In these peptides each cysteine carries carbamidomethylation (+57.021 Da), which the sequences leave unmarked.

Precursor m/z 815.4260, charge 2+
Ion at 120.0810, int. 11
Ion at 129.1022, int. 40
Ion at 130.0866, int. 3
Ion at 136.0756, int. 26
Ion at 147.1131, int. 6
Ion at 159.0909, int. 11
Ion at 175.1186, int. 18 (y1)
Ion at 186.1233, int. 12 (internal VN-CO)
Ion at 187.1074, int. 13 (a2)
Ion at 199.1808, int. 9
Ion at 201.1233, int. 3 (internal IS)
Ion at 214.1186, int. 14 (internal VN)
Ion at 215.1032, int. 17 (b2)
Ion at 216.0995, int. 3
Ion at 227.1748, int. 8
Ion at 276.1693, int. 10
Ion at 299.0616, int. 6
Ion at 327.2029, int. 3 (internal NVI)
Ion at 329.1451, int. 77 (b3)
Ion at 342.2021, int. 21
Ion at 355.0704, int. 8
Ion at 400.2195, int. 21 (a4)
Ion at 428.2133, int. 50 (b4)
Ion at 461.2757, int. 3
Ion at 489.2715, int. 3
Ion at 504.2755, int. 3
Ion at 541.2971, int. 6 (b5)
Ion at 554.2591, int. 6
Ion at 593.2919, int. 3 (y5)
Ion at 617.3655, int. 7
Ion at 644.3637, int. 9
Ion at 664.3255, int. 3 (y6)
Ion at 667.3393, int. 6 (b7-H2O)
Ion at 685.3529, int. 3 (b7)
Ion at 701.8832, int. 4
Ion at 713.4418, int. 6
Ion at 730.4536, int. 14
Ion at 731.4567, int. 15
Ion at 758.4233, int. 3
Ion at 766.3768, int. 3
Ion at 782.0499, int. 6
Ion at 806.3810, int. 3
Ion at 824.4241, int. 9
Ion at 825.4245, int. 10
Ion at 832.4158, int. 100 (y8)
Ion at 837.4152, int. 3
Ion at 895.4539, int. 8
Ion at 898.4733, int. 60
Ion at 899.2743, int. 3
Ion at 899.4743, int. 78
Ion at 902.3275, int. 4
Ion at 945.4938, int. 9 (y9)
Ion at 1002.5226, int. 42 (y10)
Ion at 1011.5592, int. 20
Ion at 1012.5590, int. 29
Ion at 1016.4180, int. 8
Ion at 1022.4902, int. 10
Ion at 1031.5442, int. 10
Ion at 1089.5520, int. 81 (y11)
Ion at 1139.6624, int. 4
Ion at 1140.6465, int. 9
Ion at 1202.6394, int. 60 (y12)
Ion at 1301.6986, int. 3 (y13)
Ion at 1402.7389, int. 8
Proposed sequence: DVNVISGLPAATSTER - 0.99
Elemental formula: C68H116N20O26 | Calculated mass: 1628.8370 Da | Precursor error: +0.3 ppm | Share of listed intensity explained: 51% | Cleavages seen: 10 of 15

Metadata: Digestion was done with trypsin. MS instrument: Q Exactive HF.